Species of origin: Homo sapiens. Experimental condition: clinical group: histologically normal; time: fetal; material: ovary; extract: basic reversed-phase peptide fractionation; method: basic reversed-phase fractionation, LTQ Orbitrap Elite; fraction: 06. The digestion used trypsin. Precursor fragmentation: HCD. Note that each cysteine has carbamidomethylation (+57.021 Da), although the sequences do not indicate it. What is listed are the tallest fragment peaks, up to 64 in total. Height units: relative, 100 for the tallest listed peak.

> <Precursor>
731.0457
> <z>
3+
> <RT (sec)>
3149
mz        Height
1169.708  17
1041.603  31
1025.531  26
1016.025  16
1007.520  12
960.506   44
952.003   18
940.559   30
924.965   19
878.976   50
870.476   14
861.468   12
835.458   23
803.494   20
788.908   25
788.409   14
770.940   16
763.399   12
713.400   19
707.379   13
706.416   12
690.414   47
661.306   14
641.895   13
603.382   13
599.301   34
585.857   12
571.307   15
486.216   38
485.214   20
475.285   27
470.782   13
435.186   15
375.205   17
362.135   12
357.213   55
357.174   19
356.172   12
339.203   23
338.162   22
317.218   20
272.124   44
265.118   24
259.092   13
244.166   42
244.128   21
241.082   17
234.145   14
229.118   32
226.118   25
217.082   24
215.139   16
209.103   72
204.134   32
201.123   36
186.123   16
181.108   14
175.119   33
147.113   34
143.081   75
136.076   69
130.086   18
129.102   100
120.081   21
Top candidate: (+43.01)-VEYSEEELKTHISKGTLGK
Reliability: 99%
Matched intensity: 55%
Protein match: X-ray repair cross-complementing protein 6 (XRCC6, P12956)
Organism: Homo sapiens
Precursor neutral mass: 2190.115 Da
Stretches of unproven order: G15-T16
Interpreted peaks: 129.102 [y1-H2O] | 143.081 [b1] | 136.076 [imm(Y)] | 878.976 [y16^2] | 690.414 [y7] | 272.124 [b2] | 960.506 [y17^2] | 201.123 [y4-NH3^2] | 147.113 [y1] | 204.134 [y2] | 1041.603 [y10] | 940.559 [y9] | 475.285 [y5] | 217.082 [internal SE] | 835.458 [y15^2] | 244.128 [a2] | 317.218 [y3] | 803.494 [y8] | 130.086 [y1-NH3] | 1169.708 [y11] | 241.082 [internal EE-H2O] | 215.139 [internal TL] | 770.940 [y14^2] | 186.123 [y2-H2O] | 1016.025 [y18-H2O^2] | 435.186 [b3] | 641.895 [y12^2] | 470.782 [y9^2] | 603.382 [y6] | 259.092 [internal EE] | 706.416 [y13^2]